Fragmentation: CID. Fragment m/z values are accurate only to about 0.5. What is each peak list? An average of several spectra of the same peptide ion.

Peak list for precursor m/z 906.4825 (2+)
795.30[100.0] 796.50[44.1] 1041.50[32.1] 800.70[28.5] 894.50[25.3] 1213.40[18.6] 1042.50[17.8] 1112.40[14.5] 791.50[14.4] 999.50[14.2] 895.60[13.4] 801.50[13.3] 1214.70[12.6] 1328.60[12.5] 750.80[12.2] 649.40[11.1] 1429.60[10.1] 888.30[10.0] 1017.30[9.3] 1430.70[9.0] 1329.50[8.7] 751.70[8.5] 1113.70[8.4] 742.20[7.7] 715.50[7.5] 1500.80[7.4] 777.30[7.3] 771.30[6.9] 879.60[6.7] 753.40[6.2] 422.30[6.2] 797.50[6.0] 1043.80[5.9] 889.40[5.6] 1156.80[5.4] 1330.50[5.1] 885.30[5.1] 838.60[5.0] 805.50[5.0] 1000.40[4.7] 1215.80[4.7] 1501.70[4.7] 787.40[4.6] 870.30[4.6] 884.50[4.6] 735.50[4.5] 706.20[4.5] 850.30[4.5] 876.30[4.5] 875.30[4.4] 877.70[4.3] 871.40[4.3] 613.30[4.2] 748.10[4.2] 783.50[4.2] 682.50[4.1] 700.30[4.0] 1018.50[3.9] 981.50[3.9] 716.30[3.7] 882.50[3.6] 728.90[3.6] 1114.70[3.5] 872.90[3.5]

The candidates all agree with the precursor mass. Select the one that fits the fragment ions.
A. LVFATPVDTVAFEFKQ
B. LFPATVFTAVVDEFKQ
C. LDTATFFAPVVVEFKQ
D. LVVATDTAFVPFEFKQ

Select D (LVVATDTAFVPFEFKQ). Matched b and y ions by option: 6 for A, 3 for B, 6 for C and 17 for D.

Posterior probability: 99%
Fragment assignments: 422.30 [y3+]; 700.30 [b7+]; 715.50 [y12++]; 750.80 [y13++]; 753.40 [b8-H2O+]; 771.30 [b8+]; 777.30 [y6-H2O+]; 791.50 [y14-H2O++]; 795.30 [y6+]; 800.70 [y14++]; 876.30 [y7-H2O+]; 894.50 [y7+]; 895.60 [y7+ M+1]; 999.50 [b10-H2O+]; 1000.40 [b10-H2O+ M+1]; 1017.30 [b10+]; 1041.50 [y8+]; 1042.50 [y8+ M+1]; 1112.40 [y9+]; 1213.40 [y10+]; 1328.60 [y11+]; 1329.50 [y11+ M+1]; 1429.60 [y12+]; 1430.70 [y12+ M+1]; 1500.80 [y13+]; 1501.70 [y13+ M+1]